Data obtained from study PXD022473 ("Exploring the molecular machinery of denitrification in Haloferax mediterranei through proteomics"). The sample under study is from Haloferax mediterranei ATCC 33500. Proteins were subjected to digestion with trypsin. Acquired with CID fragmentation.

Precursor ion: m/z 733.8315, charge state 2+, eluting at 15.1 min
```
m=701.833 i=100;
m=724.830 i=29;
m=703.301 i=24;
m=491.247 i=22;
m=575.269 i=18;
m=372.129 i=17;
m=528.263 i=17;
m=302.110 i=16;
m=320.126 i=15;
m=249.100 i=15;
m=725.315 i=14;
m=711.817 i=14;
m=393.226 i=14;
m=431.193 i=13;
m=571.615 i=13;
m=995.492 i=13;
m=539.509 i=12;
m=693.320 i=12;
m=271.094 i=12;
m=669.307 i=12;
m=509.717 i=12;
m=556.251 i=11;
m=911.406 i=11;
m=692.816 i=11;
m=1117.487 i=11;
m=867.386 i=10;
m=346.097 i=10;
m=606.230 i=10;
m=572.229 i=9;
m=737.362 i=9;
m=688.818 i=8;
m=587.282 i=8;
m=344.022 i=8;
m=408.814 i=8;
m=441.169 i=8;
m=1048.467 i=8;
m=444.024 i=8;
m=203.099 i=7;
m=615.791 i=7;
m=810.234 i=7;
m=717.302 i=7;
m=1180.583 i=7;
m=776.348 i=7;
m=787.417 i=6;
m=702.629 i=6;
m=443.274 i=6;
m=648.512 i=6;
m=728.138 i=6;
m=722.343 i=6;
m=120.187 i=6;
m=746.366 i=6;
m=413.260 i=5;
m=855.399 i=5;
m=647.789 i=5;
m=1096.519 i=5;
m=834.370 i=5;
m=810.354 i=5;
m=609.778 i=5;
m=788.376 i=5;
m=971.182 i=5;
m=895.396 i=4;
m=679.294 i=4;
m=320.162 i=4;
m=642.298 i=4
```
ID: unidentified